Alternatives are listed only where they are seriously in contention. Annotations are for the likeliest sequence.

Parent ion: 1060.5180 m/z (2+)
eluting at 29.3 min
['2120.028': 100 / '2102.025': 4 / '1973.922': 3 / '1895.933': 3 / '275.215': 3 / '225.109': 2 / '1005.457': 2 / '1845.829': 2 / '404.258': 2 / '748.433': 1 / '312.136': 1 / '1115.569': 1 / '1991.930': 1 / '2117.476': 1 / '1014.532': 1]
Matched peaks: [(275.215, "y(2)+"), (404.258, "y(3)+"), (748.433, "y(7)+"), (1014.532, "y(9)+"), (1115.569, "y(10)+"), (1895.933, "y(17)+"), (312.136, "b(3)+"), (1005.457, "b(9)+"), (1845.829, "b(17)+"), (1973.922, "b(18)+"), (2120.028, "parent+")]
Candidates, best first:
1) SHSSFSC(+57.02)LVTHEGSTVEKK | fairly high
Mods: carbamidomethylation on C7 | Mass error: +9.9 ppm | Explained intensity: 94% | Measured neutral mass: 2119.021 Da | Residues whose order the peaks leave open: S1-H2, S4-V9, H11-E12, G13-V16

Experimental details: Source organism: Canis lupus familiaris. Protease: trypsin.